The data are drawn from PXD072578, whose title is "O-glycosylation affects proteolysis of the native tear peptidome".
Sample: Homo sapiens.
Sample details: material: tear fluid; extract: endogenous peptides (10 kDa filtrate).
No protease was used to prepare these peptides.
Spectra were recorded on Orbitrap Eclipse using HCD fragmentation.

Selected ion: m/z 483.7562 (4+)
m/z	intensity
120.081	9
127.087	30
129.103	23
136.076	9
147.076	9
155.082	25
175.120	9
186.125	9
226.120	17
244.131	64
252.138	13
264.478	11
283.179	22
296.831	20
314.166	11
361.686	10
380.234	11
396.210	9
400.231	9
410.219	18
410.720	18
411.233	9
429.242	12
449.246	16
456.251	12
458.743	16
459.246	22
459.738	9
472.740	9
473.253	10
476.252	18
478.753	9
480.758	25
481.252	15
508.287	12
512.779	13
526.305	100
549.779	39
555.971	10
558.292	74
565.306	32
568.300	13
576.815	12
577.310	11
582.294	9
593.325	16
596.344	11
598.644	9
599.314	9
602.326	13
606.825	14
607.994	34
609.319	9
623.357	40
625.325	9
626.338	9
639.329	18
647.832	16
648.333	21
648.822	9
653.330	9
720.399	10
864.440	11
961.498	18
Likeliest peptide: GPPPQGGNKPQGPPPPGKPQ 90%
Modifications: none; Molecular formula: C86H134N26O25; Intensity explained: 45%; Backbone bonds with an ion: 9 of 19; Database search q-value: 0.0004; Precursor neutral mass: 1930.996 Da
Identified fragments:
* 526.305 = y5
* 558.292 = b12++
* 244.131 = y2
* 623.357 = y6
* 549.779 = b12-NH3++
* 127.087 = a2
* 155.082 = b2
* 283.179 = int. PGK
* 459.246 = b5-H2O
* 226.120 = y2-H2O
* 593.325 = y18+++
* 606.825 = b13++
* 252.138 = b3
* 429.242 = y4
* 380.234 = int. PPGK
* 720.399 = y7
* 147.076 = y1